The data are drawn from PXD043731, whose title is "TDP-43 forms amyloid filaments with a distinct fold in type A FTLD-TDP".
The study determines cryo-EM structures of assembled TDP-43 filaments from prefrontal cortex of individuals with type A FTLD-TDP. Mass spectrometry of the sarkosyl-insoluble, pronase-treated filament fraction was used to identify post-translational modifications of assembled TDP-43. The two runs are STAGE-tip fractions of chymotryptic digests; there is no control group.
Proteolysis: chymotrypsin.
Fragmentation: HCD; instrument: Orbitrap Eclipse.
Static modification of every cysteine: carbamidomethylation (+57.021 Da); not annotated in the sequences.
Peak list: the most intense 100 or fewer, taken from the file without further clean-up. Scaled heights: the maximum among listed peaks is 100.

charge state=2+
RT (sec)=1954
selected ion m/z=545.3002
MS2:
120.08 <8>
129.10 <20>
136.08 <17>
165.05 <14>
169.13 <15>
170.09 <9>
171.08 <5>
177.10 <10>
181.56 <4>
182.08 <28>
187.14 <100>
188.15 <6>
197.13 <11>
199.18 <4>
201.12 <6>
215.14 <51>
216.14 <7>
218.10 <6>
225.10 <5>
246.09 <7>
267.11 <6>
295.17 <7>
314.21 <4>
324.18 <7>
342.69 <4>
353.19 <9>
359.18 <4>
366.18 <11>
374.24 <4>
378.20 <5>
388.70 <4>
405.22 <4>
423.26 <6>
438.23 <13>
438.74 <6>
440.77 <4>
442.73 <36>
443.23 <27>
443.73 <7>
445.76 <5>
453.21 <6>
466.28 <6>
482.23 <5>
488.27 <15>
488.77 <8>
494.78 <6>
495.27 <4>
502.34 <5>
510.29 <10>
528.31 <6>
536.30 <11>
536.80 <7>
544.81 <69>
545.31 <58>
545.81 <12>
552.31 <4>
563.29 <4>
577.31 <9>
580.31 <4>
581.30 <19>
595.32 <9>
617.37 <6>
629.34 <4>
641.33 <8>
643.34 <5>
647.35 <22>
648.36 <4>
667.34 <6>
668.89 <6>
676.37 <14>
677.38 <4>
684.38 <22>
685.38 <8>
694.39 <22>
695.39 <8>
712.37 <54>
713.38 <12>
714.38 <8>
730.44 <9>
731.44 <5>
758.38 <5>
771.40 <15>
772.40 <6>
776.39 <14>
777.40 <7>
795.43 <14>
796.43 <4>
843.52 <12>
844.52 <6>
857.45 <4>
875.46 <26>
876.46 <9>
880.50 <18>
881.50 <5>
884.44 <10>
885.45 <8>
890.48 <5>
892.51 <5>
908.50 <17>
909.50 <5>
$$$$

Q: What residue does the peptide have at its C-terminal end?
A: Tyrosine (Y)

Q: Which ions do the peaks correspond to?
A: y1 = 182.08, y2 = 295.17, y3 = 423.26, y4 = 510.29, y5 = 647.35, y5(2+) = 324.18, y6 = 776.39, y6(2+) = 388.70, y7 = 875.46, y7(2+) = 438.23, y8(2+) = 494.78, b2 = 215.14, b3 = 314.21, b5 = 580.31, b6 = 667.34, b7 = 795.43, y5-H2O = 629.34, y6-H2O = 758.38, y7-H2O = 857.45, b2-H2O = 197.13, b8-H2O(2+) = 445.76, a2 = 187.14, a5 = 552.31, p-H2O(2+) = 536.30, int. HSK = 353.19, int. VEH = 366.18, int. VEHS = 453.21, int. HSKL = 466.28, int. EHSK = 482.23, Y immonium = 136.08, a2 isotope = 188.15, y7(2+) isotope = 438.74, y8(2+) isotope = 495.27, p-H2O(2+) isotope = 536.80, b7 isotope = 796.43, y7 isotope = 876.46

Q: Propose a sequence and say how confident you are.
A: TLVEHSKLY (very strong, 99%)

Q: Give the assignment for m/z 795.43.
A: m/z 795.43, ion b7, the first 7 residues (TLVEHSK), charge 1+.

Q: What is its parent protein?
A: LIM domain kinase 1 (LIMK1, P53667), residues 125 to 133.

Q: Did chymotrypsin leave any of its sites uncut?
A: Yes: after L2 and L8 (2 in all).

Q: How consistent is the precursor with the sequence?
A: Calculated m/z: 545.3006; error: -0.7 ppm.